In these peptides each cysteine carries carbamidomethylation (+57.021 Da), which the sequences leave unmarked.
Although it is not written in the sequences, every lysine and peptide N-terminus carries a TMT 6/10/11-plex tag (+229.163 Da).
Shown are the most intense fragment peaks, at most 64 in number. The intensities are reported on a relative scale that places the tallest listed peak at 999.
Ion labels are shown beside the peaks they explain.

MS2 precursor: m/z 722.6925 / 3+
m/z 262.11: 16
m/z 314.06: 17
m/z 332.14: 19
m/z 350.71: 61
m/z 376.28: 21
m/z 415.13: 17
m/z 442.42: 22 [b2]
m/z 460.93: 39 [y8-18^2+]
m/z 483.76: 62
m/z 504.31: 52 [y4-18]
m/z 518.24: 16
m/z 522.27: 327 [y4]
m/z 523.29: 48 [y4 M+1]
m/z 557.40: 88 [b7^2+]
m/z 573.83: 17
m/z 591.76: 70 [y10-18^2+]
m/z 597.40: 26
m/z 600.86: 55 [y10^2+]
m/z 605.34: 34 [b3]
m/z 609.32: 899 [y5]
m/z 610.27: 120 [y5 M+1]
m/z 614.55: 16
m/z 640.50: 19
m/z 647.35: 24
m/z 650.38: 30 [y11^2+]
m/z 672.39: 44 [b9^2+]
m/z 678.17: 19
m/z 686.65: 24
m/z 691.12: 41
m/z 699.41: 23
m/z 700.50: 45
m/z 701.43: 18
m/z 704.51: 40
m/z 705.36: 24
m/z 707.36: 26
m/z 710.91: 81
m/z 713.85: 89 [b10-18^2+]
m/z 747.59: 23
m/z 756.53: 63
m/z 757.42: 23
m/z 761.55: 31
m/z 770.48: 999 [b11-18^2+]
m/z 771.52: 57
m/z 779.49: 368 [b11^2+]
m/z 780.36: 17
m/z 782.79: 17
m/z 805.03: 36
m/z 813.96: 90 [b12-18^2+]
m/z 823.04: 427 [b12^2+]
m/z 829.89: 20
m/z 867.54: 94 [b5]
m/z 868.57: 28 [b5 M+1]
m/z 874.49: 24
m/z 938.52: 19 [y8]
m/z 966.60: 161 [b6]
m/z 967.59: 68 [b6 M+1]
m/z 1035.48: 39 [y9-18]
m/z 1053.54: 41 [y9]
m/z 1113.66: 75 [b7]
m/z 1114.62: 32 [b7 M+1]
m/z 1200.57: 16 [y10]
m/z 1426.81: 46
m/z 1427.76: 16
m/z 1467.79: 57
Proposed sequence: VLYDFVM(ox)DDTISPYSR (high)
PTMs: oxidation on M7
Molecular formula: C95[13C]4H149N20[15N]O31S
Monoisotopic mass: 2165.0554 Da
Error: +0.1 ppm
Explained intensity: 80%
Cleavages seen: 9 of 15
Source protein: Sphingolipid delta(4)-desaturase DES1 (DEGS1, O15121)
Neutral mass: 2165.056 Da

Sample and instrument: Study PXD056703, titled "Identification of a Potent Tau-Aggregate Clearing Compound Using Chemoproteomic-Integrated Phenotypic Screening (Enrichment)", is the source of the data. Source species: Homo sapiens. Recorded for this sample: strain: SH-SY5Y; material: cell lysate; extract: streptavidin enrichment of probe-labelled proteins. The proteins were cleaved with trypsin. Mass spectrometer Orbitrap Fusion Lumos, fragmentation CID. Fragment tolerance: 0.5 m/z.